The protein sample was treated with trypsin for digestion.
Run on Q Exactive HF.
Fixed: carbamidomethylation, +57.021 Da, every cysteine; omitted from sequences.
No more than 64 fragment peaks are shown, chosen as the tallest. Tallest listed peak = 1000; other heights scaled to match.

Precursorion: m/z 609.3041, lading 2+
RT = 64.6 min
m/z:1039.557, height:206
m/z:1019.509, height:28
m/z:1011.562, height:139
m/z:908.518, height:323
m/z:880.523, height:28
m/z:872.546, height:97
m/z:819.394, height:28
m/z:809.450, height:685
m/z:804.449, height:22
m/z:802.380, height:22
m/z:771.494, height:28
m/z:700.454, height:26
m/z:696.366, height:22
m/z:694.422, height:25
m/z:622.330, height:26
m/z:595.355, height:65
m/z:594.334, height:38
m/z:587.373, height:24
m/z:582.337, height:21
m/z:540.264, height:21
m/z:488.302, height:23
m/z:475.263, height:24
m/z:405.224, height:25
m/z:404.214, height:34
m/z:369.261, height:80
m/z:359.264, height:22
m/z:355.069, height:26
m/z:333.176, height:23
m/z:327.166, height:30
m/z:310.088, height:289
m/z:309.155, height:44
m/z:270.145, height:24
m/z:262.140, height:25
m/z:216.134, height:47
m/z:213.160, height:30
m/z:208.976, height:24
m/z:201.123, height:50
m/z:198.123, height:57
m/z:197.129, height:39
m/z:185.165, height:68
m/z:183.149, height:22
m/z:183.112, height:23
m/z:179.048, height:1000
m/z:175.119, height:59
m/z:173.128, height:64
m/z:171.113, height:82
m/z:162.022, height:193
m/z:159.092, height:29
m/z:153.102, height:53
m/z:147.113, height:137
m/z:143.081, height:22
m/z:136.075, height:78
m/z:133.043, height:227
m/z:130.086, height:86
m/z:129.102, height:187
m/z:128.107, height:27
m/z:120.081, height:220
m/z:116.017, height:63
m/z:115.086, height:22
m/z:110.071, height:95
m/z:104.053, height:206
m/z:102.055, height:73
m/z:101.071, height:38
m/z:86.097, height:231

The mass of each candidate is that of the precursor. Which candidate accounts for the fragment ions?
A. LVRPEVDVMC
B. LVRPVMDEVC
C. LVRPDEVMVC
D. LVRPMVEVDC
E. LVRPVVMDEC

Answer: A

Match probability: 99%
Annotation:
  86.097 Imm-L/I
  102.055 Imm-E
  104.053 Imm-M
  133.043 Imm-C(cam)
  179.048 y1
  185.165 a2
  213.160 b2
  310.088 y2
  369.261 b3
  405.224 b7++
  540.264 internal-PEVDV
  595.355 b5
  694.422 b6
  809.450 b7
  880.523 a8
  908.518 b8
  1011.562 a9
  1039.557 b9